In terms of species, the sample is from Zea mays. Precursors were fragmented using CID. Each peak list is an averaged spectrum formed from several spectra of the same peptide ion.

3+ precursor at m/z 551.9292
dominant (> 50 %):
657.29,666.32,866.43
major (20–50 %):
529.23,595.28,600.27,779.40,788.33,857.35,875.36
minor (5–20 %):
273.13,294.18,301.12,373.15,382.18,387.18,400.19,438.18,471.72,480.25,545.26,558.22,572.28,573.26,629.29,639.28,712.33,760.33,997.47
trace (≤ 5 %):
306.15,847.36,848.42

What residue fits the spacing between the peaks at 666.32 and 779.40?
The separation is 113.08, consistent with leucine or isoleucine (L/I) at residue mass 113.08.

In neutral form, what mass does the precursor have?
Using (m/z − 1.00728) × 3, the mass is 1652.766 Da.

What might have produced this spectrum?
HYVEAGMSLADWFK - near certain, 99%

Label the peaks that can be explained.
273.13 a2, 294.18 y2, 301.12 b2, 373.15 int ADW, 382.18 b3-H2O, 387.18 int SLAD, 400.19 b3, 438.18 b8 2+, 480.25 y3, 529.23 b4, 572.28 a5, 595.28 y4, 600.27 b5, 629.29 a6, 639.28 b6-H2O, 657.29 b6, 666.32 y5, 760.33 a7, 779.40 y6, 788.33 b7, 847.36 a8, 848.42 y7-H2O, 857.35 b8-H2O, 866.43 y7, 875.36 b8, 997.47 y8

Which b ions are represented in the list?
b2, b3, b4, b5, b6, b7 and b8.

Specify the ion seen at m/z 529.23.
m/z 529.23 represents b4, namely the first 4 residues (HYVE), charge 1+.

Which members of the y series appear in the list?
y2, y3, y4, y5, y6, y7 and y8.